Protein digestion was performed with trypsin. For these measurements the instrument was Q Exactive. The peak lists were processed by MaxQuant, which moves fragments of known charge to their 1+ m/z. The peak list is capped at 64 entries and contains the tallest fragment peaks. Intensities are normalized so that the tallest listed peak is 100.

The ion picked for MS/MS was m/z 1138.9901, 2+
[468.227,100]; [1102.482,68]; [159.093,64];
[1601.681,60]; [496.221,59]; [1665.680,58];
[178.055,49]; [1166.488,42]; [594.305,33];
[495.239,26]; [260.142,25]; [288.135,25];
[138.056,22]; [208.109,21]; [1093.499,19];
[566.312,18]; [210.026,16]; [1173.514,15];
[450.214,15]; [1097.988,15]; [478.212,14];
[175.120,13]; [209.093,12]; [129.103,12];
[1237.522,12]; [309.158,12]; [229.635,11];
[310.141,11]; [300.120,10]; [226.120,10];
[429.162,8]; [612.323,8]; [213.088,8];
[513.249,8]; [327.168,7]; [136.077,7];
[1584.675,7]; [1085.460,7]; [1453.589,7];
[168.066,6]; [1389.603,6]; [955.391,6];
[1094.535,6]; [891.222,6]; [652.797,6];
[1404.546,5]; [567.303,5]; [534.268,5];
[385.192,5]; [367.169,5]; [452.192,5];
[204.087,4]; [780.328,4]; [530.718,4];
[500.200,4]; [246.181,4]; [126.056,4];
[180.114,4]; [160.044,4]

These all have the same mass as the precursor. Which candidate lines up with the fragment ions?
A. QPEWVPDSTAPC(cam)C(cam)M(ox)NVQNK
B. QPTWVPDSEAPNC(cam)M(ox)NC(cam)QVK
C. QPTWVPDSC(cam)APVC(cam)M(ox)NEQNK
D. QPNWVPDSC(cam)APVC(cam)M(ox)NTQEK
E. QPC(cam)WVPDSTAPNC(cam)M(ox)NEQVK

B, i.e. QPTWVPDSEAPNC(cam)M(ox)NC(cam)QVK. Ion matches (b and y): 3 for A, 11 for B, 6 for C, 1 for D and 2 for E.

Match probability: 99%
Fragment annotation:
246.181	y2 +VK
534.268	y4 +C(cam)Q
955.391	y7 +C(cam)M(ox)N
1166.488	y9 +PN
1237.522	y10 +A
1453.589	y12 +SE
1665.680	y14 +PD
226.120	b2 +QP
327.168	b3 +T
513.249	b4 +W
612.323	b5 +V
129.103	y1-H2O
1102.482	y9-CH4SO
1173.514	y10-CH4SO
1389.603	y12-CH4SO
1601.681	y14-CH4SO
208.109	b2-H2O
209.093	b2-NH3
309.158	b3-H2O
310.141	b3-NH3
495.239	b4-H2O
496.221	b4-NH3
594.305	b5-H2O
1093.499	b10-H2O
213.088	int(PD)
260.142	int(TW-CO)
288.135	int(TW)
300.120	int(PDS)
385.192	int(PTW)
429.162	int(PDSE)
500.200	int(PDSEA)
159.093	imm(W)